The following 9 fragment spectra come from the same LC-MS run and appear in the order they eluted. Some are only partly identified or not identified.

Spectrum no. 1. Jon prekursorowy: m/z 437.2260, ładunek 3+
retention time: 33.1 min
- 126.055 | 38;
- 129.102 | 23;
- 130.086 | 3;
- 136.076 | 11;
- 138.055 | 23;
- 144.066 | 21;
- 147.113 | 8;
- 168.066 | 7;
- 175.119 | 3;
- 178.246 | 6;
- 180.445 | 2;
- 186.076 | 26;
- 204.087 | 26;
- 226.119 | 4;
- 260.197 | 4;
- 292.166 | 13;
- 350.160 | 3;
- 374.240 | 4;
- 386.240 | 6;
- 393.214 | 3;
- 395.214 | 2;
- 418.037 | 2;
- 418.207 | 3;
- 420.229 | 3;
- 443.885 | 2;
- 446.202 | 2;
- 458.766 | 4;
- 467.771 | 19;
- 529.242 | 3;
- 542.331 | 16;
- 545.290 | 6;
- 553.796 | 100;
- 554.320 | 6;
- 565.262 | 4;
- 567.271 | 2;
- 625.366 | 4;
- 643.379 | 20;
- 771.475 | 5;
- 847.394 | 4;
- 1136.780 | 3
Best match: GDYKT[Glycan:O-HexNAc1]PANLK
ID confidence: good
Explained intensity: 80%; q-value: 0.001; Protein match: Protein-tyrosine sulfotransferase 2 (TPST2, O60704); Position in protein: 351-360; Species: Homo sapiens
Peaks accounted for: {"147.113": "y1", "260.197": "y2", "374.240": "y3", "542.331": "y5", "643.379": "y6", "771.475": "y7", "386.240": "y7(2+)", "467.771": "y8(2+)", "565.262": "b5", "847.394": "b8", "129.102": "y1-H2O", "130.086": "y1-NH3", "625.366": "y6-H2O", "458.766": "y8-H2O(2+)", "446.202": "b4-H2O", "138.055": "HexNAc fragment oxonium", "144.066": "HexNAc fragment oxonium", "168.066": "HexNAc-2H2O oxonium", "186.076": "HexNAc-H2O oxonium", "204.087": "HexNAc oxonium", "553.796": "Y0(2+)", "292.166": "internal YK", "393.214": "internal YKT", "136.076": "imm. Y"}

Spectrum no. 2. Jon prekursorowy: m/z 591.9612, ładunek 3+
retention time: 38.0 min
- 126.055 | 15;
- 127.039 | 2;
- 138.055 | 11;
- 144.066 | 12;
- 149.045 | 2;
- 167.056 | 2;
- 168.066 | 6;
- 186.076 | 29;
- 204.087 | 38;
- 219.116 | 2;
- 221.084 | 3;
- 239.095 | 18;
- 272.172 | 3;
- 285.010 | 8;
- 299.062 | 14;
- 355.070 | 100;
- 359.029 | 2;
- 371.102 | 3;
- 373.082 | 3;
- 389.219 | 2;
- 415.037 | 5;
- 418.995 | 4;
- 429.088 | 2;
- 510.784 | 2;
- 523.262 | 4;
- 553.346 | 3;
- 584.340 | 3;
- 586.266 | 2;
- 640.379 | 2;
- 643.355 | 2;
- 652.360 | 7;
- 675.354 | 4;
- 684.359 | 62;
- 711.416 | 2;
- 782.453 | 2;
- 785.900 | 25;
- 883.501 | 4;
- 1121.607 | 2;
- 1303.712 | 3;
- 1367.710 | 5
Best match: M[Oxidation]VTHTAASPALPR with O-linked sugar of composition HexNAc2 (+406.159 Da); the site is not settled
ID confidence: good
Peaks accounted for: {"272.172": "y2", "553.346": "y5", "640.379": "y6", "711.416": "y7", "782.453": "y8", "883.501": "y9", "510.784": "y10(2+)", "1121.607": "y11", "586.266": "b5", "219.116": "a2", "138.055": "HexNAc fragment oxonium", "144.066": "HexNAc fragment oxonium", "168.066": "HexNAc-2H2O oxonium", "186.076": "HexNAc-H2O oxonium", "204.087": "HexNAc oxonium", "684.359": "Y0(2+)", "785.900": "Y1(2+)", "1367.710": "Y0"}

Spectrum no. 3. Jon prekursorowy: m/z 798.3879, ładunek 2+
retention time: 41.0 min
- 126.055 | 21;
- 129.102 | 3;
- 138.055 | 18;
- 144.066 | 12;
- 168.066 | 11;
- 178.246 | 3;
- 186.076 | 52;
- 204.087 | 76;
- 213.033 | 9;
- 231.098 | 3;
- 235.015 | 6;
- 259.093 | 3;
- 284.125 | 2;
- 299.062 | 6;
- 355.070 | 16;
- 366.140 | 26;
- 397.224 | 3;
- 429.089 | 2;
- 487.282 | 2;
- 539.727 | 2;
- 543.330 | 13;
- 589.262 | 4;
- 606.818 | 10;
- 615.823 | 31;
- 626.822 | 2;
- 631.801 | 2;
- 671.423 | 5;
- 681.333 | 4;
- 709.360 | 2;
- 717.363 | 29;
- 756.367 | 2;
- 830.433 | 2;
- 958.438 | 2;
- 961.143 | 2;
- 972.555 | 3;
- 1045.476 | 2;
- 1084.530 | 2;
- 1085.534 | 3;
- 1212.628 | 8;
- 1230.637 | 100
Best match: EEAT[Glycan:O-HexNAc1Hex1]EKPWLK
ID confidence: good
Explained intensity: 78%; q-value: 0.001; Protein match: Polypeptide N-acetylgalactosaminyltransferase 6 (GALNT6, Q8NCL4); Position in protein: 35-44; Species: Homo sapiens
Peaks accounted for: {"543.330": "y4", "671.423": "y5", "972.555": "y8", "259.093": "b2", "1084.530": "b9", "129.102": "y1-H2O", "231.098": "a2", "138.055": "HexNAc fragment oxonium", "144.066": "HexNAc fragment oxonium", "168.066": "HexNAc-2H2O oxonium", "186.076": "HexNAc-H2O oxonium", "204.087": "HexNAc oxonium", "366.140": "HexHexNAc oxonium", "615.823": "Y0(2+)", "717.363": "Y1(2+)", "1230.637": "Y0", "397.224": "internal PWL", "1085.534": "b9 iso1"}

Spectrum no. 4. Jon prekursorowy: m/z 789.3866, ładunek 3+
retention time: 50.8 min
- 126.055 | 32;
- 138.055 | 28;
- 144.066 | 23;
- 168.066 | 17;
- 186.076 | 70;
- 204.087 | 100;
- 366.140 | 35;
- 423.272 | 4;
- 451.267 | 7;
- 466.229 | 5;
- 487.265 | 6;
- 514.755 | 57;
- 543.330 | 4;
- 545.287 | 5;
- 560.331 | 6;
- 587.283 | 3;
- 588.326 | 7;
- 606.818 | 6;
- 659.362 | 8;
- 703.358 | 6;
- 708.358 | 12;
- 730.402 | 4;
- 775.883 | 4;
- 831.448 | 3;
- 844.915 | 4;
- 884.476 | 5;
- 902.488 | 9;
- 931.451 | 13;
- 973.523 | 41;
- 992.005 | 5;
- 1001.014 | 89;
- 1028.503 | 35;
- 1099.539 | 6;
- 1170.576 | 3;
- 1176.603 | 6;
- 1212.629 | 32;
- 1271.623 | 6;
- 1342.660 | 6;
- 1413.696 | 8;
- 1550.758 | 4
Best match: LSLHHAATAAPPMGTPLC[Carbamidomethyl]R with O-linked sugar of composition HexNAc1Hex1 (+365.132 Da) (unlocalised)
ID confidence: good
Peaks accounted for: {"545.287": "y4", "703.358": "y6", "931.451": "y8", "466.229": "y8(2+)", "1028.503": "y9", "514.755": "y9(2+)", "1099.539": "y10", "1170.576": "y11", "1271.623": "y12", "1342.660": "y13", "1413.696": "y14", "1550.758": "y15", "775.883": "y15(2+)", "451.267": "b4", "588.326": "b5", "659.362": "b6", "730.402": "b7", "831.448": "b8", "902.488": "b9", "973.523": "b10", "487.265": "b10(2+)", "884.476": "b9-H2O", "423.272": "a4", "560.331": "a5", "138.055": "HexNAc fragment oxonium", "144.066": "HexNAc fragment oxonium", "168.066": "HexNAc-2H2O oxonium", "186.076": "HexNAc-H2O oxonium", "204.087": "HexNAc oxonium", "366.140": "HexHexNAc oxonium", "1001.014": "Y0(2+)"}

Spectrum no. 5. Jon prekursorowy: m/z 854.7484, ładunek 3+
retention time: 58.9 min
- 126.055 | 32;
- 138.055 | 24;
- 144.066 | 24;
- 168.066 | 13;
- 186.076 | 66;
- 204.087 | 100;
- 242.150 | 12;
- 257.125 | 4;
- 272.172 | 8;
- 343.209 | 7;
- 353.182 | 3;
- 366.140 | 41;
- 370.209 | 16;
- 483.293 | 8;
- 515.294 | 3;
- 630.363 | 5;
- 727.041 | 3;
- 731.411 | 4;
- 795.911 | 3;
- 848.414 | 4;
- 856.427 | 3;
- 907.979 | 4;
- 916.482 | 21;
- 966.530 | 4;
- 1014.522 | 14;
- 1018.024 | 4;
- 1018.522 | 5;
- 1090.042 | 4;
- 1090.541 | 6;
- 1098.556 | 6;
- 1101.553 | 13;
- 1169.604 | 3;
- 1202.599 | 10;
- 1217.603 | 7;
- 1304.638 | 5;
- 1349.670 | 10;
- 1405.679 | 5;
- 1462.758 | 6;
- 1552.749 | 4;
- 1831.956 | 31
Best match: IQQLFTSPESSVTAAPR with O-linked sugar of composition HexNAc2Hex2 (+730.264 Da) (unlocalised)
ID confidence: good
Peaks accounted for: {"272.172": "y2", "343.209": "y3", "515.294": "y5", "1014.522": "y10", "1101.553": "y11", "1202.599": "y12", "1349.670": "y13", "1462.758": "y14", "795.911": "y15(2+)", "242.150": "b2", "370.209": "b3", "483.293": "b4", "630.363": "b5", "731.411": "b6", "353.182": "b3-NH3", "138.055": "HexNAc fragment oxonium", "144.066": "HexNAc fragment oxonium", "168.066": "HexNAc-2H2O oxonium", "186.076": "HexNAc-H2O oxonium", "204.087": "HexNAc oxonium", "366.140": "HexHexNAc oxonium", "916.482": "Y0(2+)", "1018.024": "Y1(2+)", "1831.956": "Y0", "257.125": "internal QQ", "1018.522": "Y1(2+) iso1"}

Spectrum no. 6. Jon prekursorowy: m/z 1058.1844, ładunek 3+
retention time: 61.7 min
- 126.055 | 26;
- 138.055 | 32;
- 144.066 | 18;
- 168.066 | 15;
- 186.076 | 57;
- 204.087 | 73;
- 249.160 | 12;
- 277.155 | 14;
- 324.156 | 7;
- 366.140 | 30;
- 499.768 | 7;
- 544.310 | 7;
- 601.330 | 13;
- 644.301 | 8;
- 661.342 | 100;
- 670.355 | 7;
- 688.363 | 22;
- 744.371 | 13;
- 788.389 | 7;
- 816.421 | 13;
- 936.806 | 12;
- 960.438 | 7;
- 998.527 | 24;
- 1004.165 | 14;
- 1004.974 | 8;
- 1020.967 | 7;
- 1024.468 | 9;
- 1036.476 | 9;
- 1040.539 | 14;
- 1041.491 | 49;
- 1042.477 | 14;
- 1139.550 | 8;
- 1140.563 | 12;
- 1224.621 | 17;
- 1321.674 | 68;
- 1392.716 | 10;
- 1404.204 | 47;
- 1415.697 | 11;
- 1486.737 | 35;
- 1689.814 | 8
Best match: no confident match

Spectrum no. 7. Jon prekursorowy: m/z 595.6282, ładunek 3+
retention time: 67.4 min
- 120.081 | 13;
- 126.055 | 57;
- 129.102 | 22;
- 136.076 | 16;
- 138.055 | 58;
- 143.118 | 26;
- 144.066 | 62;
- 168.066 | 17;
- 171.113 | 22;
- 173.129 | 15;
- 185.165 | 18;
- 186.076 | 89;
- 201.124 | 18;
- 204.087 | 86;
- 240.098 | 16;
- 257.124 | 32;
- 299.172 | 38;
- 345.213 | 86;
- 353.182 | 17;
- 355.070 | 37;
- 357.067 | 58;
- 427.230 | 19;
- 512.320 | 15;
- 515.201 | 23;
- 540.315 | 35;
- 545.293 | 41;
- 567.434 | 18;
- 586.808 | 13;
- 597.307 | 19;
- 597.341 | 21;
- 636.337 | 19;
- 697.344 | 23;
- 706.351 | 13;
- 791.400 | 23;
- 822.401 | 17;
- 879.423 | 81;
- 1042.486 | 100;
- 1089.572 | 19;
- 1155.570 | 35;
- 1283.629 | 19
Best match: GIQQLYGGESGFPTK + O-linked sugar of composition HexNAc1 (+203.079 Da) (site open)
ID confidence: good
Peaks accounted for: {"345.213": "y3", "636.337": "y6", "822.401": "y8", "879.423": "y9", "1042.486": "y10", "1155.570": "y11", "1283.629": "y12", "706.351": "y13(2+)", "171.113": "b2", "299.172": "b3", "427.230": "b4", "540.315": "b5", "129.102": "y1-H2O", "697.344": "y13-H2O(2+)", "143.118": "a2", "512.320": "a5", "138.055": "HexNAc fragment oxonium", "144.066": "HexNAc fragment oxonium", "168.066": "HexNAc-2H2O oxonium", "186.076": "HexNAc-H2O oxonium", "204.087": "HexNAc oxonium", "791.400": "Y0(2+)", "257.124": "internal QQ", "120.081": "imm. F", "136.076": "imm. Y"}

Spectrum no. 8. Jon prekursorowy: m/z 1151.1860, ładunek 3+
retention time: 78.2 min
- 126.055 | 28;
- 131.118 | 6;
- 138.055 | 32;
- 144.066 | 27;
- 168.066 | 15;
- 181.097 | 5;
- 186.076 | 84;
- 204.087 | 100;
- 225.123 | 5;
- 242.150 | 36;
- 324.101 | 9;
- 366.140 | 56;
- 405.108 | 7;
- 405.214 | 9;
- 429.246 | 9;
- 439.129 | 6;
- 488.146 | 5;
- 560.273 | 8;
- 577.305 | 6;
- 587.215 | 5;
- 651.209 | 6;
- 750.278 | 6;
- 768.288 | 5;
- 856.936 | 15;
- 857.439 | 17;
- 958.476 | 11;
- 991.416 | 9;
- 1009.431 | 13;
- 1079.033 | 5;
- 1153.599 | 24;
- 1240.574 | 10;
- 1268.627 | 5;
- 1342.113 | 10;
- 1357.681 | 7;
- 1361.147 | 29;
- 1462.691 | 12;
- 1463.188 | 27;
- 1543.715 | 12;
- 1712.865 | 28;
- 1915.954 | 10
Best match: no reliable match

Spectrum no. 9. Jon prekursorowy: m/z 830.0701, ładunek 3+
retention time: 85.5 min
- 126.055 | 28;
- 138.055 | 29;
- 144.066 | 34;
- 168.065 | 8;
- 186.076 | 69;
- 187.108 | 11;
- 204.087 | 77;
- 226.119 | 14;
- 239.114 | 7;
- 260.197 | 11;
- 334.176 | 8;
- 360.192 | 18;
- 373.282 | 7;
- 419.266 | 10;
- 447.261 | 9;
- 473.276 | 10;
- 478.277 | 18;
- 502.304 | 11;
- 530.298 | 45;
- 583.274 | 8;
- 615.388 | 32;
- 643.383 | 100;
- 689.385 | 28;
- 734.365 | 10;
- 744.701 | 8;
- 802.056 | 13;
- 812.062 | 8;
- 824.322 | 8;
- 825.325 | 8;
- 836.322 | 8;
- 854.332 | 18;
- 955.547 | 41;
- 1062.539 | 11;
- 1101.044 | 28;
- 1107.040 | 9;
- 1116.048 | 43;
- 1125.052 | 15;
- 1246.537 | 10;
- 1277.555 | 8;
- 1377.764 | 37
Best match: no peptide assigned

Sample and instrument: Sample species: Homo sapiens. Human N/TERT-1 keratinocytes, used to build CRISPR/Cas9-engineered organotypic skin tissues, were profiled for O-GalNAc glycoproteome. Digests were desialylated, enriched by Jacalin lectin weak affinity chromatography and fractionated at high pH before ETD/HCD analysis. Sample conditions: run type: fraction series; strain: N/TERT-1 keratinocytes; material: cells; medium: Keratinocyte Serum-free Medium; extract: Jacalin LWAC O-GalNAc glycopeptide enrichment after neuraminidase; fraction: high pH fraction 3. The proteins underwent trypsin digestion. Acquired on Orbitrap Fusion Lumos.